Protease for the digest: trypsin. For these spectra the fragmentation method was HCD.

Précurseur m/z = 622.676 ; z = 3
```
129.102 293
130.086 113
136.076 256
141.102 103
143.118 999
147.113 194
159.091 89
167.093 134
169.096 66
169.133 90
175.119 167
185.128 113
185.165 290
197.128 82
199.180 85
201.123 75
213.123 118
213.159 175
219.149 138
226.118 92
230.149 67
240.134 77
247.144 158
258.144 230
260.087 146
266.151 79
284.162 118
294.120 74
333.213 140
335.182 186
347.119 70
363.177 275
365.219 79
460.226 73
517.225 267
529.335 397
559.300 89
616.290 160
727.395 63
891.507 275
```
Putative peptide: [+57.0215]-LSSGDVFVIPAGHPVSVK
Confidence: low, 40%
Not ruled out: none found
Observed mass: 1865.006 Da
Peak assignments:
```
129.102 293 y1-H2O
130.086 113 y1-NH3
136.076 256 unknown
141.102 103 internal PA-CO
143.118 999 a1
147.113 194 y1
159.091 89 unknown
167.093 134 unknown
169.096 66 internal PA
169.133 90 internal PV-CO
175.119 167 unknown
185.128 113 unknown
185.165 290 internal VI-CO
197.128 82 internal PV
199.180 85 unknown
201.123 75 unknown
213.123 118 unknown
213.159 175 internal VI
219.149 138 internal VF-CO
226.118 92 internal PAG
230.149 67 a2
240.134 77 b2-H2O
247.144 158 internal VF
258.144 230 b2
260.087 146 internal SGD
266.151 79 internal PVS-H2O
284.162 118 internal PVS
294.120 74 unknown
333.213 140 y3
335.182 186 unknown
347.119 70 internal SSGD
363.177 275 internal PAGH
365.219 79 unknown
460.226 73 unknown
517.225 267 b5
529.335 397 y5
559.300 89 internal PAGHPV
616.290 160 b6
727.395 63 unknown
891.507 275 y9
```